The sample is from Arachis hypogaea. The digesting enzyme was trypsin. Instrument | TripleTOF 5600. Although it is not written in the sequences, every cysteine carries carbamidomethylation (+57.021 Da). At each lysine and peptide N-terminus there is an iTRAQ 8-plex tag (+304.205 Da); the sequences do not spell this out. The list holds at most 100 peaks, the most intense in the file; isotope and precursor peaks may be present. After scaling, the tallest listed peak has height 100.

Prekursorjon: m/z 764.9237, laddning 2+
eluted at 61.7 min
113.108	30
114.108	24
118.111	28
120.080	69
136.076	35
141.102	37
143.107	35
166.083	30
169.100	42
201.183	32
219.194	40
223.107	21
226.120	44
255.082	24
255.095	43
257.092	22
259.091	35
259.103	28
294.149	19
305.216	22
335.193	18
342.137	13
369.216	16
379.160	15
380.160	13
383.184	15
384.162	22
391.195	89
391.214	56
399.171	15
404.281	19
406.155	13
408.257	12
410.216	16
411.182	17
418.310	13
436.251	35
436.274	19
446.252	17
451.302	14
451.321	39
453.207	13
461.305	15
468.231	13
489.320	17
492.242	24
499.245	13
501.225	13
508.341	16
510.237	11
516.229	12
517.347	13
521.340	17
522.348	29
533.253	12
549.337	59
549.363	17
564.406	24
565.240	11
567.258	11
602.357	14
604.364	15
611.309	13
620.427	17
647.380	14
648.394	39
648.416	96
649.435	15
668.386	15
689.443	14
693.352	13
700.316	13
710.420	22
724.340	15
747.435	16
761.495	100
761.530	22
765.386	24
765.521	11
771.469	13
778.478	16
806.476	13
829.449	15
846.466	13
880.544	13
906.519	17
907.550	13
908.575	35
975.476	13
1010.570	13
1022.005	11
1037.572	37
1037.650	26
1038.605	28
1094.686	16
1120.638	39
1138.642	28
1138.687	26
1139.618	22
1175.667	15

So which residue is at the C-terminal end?
F (phenylalanine).

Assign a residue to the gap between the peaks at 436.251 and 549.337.
Here the gap is 113.086, a match for leucine or isoleucine (L/I) with its residue mass of 113.084.

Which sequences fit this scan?
MLVLFETPAGF
Probability: 99%

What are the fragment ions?
b4 761.495
b3 648.416
y4 391.195
b2 549.337
int. PAG 226.120
b7-H2O 1120.638
b1 436.251
b5 908.575
reporter 113.108
y1 166.083
reporter 118.111
b7 1138.642
y5 492.242
reporter 114.108
y2 223.107
y3 294.149
a2 521.340
a1 408.257

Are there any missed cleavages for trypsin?
None present.

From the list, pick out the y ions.
y1, y2, y3, y4 and y5.

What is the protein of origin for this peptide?
Nop domain-containing protein (Ahy_A03g016320, A0A445E2V1), residues 1 to 11; it is shared, with other genes numbering 1.